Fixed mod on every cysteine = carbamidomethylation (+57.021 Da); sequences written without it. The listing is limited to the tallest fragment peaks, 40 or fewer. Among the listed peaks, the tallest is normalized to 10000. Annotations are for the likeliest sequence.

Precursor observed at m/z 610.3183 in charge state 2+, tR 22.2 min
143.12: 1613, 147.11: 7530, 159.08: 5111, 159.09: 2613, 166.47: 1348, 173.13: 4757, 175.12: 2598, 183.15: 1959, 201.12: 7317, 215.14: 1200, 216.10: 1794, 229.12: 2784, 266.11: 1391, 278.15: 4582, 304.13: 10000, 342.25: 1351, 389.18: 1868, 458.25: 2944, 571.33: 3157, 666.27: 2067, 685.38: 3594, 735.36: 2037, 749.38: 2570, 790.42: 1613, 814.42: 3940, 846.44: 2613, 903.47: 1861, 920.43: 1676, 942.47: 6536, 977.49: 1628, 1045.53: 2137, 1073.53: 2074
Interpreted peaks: 147.11 (y1+ +K) | 278.15 (y2+ +M) | 458.25 (b4+) | 571.33 (b5+ +L) | 685.38 (b6+ +N) | 814.42 (b7+ +E) | 942.47 (b8+ +Q) | 1073.53 (b9+ +M) | 389.18 (y3-NH3+) | 1045.53 (y9-H2O+)
Matches: {"RMAVLNEQMK": "99%"}
Modified residues: none; Monoisotopic mass: 1218.6213 Da; Explained intensity: 38%; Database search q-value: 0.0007; Source protein: Nuclear autoantigenic sperm protein (NASP, Q2T9P4); Protein's organism: Bos taurus

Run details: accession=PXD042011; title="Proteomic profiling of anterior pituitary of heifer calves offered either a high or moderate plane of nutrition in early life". The sample is from Bos taurus. Sample details: material: anterior pituitary; time: 21 weeks of age. Protein cleavage by trypsin. Fragmentation by HCD; spectra measured on Q Exactive HF.